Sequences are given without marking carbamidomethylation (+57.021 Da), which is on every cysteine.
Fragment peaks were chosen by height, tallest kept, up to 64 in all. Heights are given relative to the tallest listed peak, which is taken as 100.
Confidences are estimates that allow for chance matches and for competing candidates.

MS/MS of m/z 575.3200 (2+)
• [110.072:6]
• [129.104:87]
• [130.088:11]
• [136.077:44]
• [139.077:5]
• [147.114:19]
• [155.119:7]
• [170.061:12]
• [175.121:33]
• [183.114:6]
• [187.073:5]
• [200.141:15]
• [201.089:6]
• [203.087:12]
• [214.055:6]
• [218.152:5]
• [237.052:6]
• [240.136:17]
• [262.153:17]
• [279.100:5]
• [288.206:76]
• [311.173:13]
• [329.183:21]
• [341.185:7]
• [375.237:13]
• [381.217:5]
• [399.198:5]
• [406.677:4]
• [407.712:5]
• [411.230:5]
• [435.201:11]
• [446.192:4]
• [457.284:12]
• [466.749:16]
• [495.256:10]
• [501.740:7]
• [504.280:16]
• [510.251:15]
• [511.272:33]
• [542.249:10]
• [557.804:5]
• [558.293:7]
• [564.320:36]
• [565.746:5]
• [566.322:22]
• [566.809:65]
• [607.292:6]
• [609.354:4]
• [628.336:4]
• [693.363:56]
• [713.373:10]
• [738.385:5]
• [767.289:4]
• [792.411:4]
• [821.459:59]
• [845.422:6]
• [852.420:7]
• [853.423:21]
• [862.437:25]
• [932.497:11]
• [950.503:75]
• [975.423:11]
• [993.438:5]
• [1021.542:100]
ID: KAEKEFELR, 0.99
PTMs: none; Chemical formula: C51H84N14O16; Monoisotopic mass: 1148.6190 Da; Precursor mass error: +5.6 ppm; Intensity explained: 59%; Backbone bonds with an ion: 7 of 8; Organism: Homo sapiens; Neutral mass: 1148.625 Da; Order not fixed by the main ion series: F6-E7
Peak identities: 175.121 -> y1, 183.114 -> b2-17, 200.141 -> b2, 201.089 -> int(AE), 288.206 -> y2, 311.173 -> b3-18, 329.183 -> b3, 411.230 -> y6^2, 457.284 -> b4, 466.749 -> y7-18^2, 511.272 -> y8^2, 564.320 -> y4, 566.322 -> parent-18^2, 566.809 -> parent-17^2, 693.363 -> y5, 821.459 -> y6, 862.437 -> b7, 932.497 -> y7-18, 950.503 -> y7, 1021.542 -> y8

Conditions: Taxonomy: Homo sapiens. Peptides were generated by digestion with trypsin. MS2 fragmentation method: HCD.